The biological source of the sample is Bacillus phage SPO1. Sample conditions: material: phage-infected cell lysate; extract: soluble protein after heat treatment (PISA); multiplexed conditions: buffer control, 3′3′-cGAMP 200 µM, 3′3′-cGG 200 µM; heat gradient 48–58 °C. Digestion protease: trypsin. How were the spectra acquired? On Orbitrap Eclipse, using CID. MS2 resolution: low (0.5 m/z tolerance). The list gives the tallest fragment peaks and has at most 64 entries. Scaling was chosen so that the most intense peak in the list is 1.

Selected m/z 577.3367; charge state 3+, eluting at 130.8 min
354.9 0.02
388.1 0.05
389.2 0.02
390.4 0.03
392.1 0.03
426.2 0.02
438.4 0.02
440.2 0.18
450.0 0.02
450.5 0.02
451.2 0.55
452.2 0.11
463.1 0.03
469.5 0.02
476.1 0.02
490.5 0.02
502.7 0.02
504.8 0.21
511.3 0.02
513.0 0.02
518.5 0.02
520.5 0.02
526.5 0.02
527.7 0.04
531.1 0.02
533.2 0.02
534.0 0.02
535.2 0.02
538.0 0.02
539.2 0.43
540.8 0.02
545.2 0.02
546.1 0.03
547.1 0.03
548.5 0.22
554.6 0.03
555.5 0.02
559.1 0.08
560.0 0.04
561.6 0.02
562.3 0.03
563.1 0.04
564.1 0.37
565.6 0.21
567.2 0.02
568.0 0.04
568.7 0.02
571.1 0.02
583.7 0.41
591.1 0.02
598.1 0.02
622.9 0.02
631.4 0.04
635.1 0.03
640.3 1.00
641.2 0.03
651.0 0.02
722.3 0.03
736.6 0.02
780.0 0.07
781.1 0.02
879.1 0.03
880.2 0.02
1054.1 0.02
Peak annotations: 640.3 b10^2 or y10^2 | 451.2 y1 | 539.2 b8-H2O^2 | 583.7 b9^2 | 564.1 y2 | 548.5 b8^2 | 504.8 b7^2 | 440.2 b6^2 | 722.3 y4 | 426.2 y5^2
ID: (+304.21)-FAGAEVESALK(+304.21)
How sure: very strong
Calculated monoisotopic mass: 1728.9907 Da | Precursor error: -1.4 ppm | Intensity explained: 67% | Backbone bonds with an ion: 5 of 10 | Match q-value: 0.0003 | Stretches of unproven order: F1-V6